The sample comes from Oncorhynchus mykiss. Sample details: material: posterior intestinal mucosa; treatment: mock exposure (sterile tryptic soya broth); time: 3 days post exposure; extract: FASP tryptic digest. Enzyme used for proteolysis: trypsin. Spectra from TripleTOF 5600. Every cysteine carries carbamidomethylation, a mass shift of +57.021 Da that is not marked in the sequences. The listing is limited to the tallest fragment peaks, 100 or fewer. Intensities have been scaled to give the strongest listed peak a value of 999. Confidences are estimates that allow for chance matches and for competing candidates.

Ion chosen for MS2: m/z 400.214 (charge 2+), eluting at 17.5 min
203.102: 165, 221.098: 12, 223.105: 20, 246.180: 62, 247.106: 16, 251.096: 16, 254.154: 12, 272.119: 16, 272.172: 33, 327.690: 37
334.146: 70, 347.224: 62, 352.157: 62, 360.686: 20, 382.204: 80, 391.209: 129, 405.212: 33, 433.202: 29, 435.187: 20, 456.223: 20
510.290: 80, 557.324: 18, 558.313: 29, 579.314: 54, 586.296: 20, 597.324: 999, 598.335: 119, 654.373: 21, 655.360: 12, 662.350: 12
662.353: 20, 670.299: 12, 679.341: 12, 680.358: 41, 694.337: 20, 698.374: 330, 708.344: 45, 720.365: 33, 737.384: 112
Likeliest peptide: TTSYTVK, probability 99%
Modifications: none
Share of listed intensity explained: 67%
Bonds covered: 5 of 6
Order not shown by the fragments: V6-K7
Fragment annotation: 203.10 b2, 246.18 y2, 272.12 b3-H2O, 347.22 y3, 391.21 precursor-H2O 2+, 435.19 b4-H2O, 510.29 y4, 579.31 y5-H2O, 597.32 y5, 680.36 y6-H2O, 698.37 y6